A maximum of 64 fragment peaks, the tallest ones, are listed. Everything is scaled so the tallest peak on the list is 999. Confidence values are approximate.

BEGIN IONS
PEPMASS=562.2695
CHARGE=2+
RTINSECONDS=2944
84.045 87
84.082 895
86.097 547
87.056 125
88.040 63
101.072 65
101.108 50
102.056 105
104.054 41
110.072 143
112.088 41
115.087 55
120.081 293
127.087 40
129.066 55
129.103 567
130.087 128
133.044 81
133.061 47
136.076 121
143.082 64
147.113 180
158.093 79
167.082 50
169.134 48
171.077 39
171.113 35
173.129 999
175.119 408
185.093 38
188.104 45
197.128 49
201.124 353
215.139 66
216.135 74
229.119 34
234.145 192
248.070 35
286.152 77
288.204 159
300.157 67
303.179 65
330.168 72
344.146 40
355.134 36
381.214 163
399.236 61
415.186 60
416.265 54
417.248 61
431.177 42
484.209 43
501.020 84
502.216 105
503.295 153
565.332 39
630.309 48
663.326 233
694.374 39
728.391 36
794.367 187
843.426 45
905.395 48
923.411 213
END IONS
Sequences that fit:
1. SLEMC(+57.02)SIQR - confident
PTMs: carbamidomethylation on C5; Molecular formula: C44H78N14O16S2; Theoretical neutral mass: 1122.5162 Da; Mass error: +7.4 ppm; Intensity explained: 47%; Protein match: Proline-serine-threonine phosphatase-interacting protein 2 (PSTPIP2, Q9H939); Protein's organism: Homo sapiens; Measured neutral mass: 1122.524 Da; Stretches of unproven order: S1-L2
Peak labels: {"imm. E-18": 84.045, "imm. L/I": 86.097, "imm. Q": 101.072, "imm. E": 102.056, "imm. M": 104.054, "imm. R-17": 112.088, "imm. C(cam)": 133.044, "y1-17": 158.093, "a2": 173.129, "y1": 175.119, "b2": 201.124, "int C(+57.02)S": 248.070, "y2-17": 286.152, "y2": 303.179, "b3": 330.168, "y3-17": 399.236, "y3": 416.265, "y4": 503.295, "y5": 663.326, "y6": 794.367, "y7-18": 905.395, "y7": 923.411}

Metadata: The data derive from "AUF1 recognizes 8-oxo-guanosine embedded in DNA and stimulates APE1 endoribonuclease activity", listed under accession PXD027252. Sample: Homo sapiens. Proteins were digested with trypsin. Recorded with HCD fragmentation (instrument: Q Exactive).